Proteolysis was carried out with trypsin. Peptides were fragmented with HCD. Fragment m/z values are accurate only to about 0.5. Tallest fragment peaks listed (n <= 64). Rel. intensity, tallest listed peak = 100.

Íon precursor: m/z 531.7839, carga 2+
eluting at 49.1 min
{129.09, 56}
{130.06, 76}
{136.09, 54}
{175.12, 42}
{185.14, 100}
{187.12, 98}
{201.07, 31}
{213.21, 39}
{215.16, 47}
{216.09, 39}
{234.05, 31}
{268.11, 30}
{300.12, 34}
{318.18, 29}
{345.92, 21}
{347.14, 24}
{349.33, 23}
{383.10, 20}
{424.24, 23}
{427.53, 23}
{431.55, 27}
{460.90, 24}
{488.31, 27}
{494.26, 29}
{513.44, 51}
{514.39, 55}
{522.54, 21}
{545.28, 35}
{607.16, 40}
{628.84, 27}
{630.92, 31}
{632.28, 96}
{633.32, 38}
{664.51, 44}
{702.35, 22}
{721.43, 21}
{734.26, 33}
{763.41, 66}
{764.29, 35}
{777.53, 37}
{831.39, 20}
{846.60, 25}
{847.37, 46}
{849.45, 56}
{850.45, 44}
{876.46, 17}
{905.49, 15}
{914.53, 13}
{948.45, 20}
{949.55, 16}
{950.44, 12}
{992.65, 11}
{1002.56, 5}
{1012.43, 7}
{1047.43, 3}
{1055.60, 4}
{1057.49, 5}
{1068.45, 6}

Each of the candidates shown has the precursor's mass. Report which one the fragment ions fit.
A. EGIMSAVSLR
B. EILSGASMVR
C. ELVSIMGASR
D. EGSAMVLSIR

A

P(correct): 0.98
Marked peaks: 175.12 is y(1) | 187.12 is b(2) | 300.12 is b(3) | 545.28 is y(5) | 632.28 is y(6) | 633.32 is y(6) isotope | 763.41 is y(7) | 764.29 is y(7) isotope | 876.46 is y(8)